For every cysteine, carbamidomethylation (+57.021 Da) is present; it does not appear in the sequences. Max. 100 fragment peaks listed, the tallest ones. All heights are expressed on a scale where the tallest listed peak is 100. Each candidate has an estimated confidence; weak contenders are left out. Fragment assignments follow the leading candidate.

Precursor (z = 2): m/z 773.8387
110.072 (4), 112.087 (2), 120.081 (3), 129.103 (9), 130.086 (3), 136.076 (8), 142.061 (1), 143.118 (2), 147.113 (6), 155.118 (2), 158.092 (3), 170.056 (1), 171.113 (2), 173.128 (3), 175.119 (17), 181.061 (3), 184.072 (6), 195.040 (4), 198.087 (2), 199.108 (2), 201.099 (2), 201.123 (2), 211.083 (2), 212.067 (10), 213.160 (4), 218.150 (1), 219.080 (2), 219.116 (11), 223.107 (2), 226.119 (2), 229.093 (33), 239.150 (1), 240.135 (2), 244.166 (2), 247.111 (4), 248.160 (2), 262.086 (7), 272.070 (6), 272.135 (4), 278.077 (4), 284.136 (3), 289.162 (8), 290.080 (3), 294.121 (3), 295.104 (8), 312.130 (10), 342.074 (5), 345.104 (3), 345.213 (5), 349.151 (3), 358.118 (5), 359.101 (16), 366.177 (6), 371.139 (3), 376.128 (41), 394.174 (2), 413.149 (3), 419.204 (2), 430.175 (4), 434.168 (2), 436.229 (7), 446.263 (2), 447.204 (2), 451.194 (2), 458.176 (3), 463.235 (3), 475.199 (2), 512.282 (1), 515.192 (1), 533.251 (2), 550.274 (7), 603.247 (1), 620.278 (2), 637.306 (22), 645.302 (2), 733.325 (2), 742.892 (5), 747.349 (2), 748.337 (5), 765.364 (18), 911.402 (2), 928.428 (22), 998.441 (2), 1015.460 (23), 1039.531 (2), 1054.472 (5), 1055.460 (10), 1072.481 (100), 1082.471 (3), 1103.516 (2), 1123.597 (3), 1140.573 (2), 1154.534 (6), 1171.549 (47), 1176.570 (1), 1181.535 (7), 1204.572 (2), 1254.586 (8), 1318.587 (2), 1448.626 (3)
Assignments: 112.087 [imm(R-17)] | 120.081 [imm(F)] | 136.076 [imm(Y)] | 158.092 [y1-17] | 175.119 [y1] | 201.099 [a2] | 211.083 [b2-18] | 212.067 [b2-17] | 219.116 [internal-M(ox)V-28] | 229.093 [b2] | 247.111 [internal-M(ox)V] | 262.086 [internal-NM(ox)] | 272.135 [y2-17] | 289.162 [y2] | 312.130 [b3-64] | 349.151 [internal-SNF] | 358.118 [b3-18] | 359.101 [b3-17] | 376.128 [b3] | 419.204 [y3-17] | 436.229 [y3] | 447.204 [a4] | 475.199 [b4] | 515.192 [b5-17] | 533.251 [y4-17] | 550.274 [y4] | 620.278 [y5-17] | 637.306 [y5] | 747.349 [y6-18] | 748.337 [y6-17] | 765.364 [y6] | 911.402 [y7-17] | 928.428 [y7] | 998.441 [y8-17] | 1015.460 [y8] | 1054.472 [y9-18] | 1055.460 [y9-17] | 1072.481 [y9] | 1171.549 [y10] | 1254.586 [y11-64] | 1318.587 [y11]
Peptide matches:
1. NNM(ox)VGSYQSNFNR - 99%
PTMs: oxidation on M3; Error: -0.1 ppm; Cleavages seen: 11 of 12; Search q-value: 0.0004; Source protein: MOG interacting and ectopic P-granules protein 1 (LOC118274644, A0A2H1V2N8); Position in protein: 572-584; Species: Spodoptera frugiperda; Stretches of unproven order: none

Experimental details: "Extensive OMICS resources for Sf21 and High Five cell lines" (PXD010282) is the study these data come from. Species listed for the study: Spodoptera frugiperda and Trichoplusia ni. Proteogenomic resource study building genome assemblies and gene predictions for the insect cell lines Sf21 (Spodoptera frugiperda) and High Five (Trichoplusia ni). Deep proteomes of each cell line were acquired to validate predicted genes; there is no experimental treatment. The enzyme used for digestion was trypsin. Charge deconvolution was applied to those fragments whose charge was readable.